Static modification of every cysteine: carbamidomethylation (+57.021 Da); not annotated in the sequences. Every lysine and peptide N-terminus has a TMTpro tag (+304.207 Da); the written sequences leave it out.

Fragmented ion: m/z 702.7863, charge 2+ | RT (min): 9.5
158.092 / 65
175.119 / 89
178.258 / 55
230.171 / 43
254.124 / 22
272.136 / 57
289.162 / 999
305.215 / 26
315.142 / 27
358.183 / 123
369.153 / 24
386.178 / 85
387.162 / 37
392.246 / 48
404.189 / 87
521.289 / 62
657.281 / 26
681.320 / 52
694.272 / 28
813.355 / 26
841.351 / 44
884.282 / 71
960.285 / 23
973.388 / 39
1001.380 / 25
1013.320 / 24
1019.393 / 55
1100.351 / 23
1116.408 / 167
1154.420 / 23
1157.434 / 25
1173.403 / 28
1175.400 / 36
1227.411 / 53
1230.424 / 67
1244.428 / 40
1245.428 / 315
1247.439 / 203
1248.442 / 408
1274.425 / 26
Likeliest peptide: SECCCDGGR
How sure: 0.99
Mods: only the fixed ones
Molecular formula: C45[13C]7H86N16[15N]2O21S3
Theoretical neutral mass: 1403.5553 Da
Bonds covered: 7 of 8
Observed mass: 1403.558 Da
Ion assignments: 289.162: y3 | 1116.408: b6 | 175.119: y1 | 404.189: y4 | 386.178: y4-H2O | 884.282: y7 | 158.092: y1-NH3 | 521.289: b2 | 272.136: y3-NH3 | 681.320: b3 | 392.246: b1 | 841.351: b4 | 973.388: a5 | 387.162: y4-NH3 | 694.272: prec-NH3 2+ | 305.215: cleaved tag | 813.355: a4 | 1001.380: b5 | 1013.320: y8

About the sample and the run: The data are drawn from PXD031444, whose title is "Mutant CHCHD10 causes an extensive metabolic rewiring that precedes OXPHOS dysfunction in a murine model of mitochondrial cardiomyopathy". organism=Mus musculus. Enzyme: trypsin. Measured on Orbitrap Fusion Lumos (HCD).